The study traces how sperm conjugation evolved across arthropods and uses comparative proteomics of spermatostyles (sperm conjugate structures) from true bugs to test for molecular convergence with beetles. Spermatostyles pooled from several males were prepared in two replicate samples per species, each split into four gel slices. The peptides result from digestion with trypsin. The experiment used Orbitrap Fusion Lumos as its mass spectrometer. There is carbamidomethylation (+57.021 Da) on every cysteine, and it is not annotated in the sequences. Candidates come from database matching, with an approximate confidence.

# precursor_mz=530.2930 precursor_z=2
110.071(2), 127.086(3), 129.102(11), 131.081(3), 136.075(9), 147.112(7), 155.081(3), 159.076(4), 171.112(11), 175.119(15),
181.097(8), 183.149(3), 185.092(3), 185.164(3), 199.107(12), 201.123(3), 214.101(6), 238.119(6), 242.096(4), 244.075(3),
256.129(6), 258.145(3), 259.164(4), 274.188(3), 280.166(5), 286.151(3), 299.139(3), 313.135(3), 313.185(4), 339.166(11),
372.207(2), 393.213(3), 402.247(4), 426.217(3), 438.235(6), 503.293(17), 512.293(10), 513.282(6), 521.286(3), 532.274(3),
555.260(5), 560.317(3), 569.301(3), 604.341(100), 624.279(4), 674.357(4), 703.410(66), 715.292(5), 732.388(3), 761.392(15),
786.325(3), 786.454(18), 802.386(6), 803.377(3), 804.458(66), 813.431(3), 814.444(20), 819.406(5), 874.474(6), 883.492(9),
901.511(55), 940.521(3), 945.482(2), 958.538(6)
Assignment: TGPTVTTQVR
Confidence: 99%
Alternative assignments: none close
PTMs: none; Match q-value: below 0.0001; Neutral mass: 1058.571 Da
Peaks accounted for:
y(1) 175.119
y(2) 274.188
y(3) 402.247
y(4) 503.293
y(5) 604.341
y(6) 703.410
y(7) 804.458
y(8) 901.511
y(9) 958.538
b(2) 159.076
b(3) 256.129
y(7)-H2O 786.454
y(8)-H2O 883.492
y(9)-H2O 940.521
b(3)-H2O 238.119
b(4)-H2O 339.166
b(5)-H2O 438.235
a(2) 131.081
parent-H2O²⁺ 521.286
internal GP-CO 127.086
internal GP 155.081
internal PT-CO 171.112
internal PT-H2O 181.097
internal PT 199.107
internal TV 201.123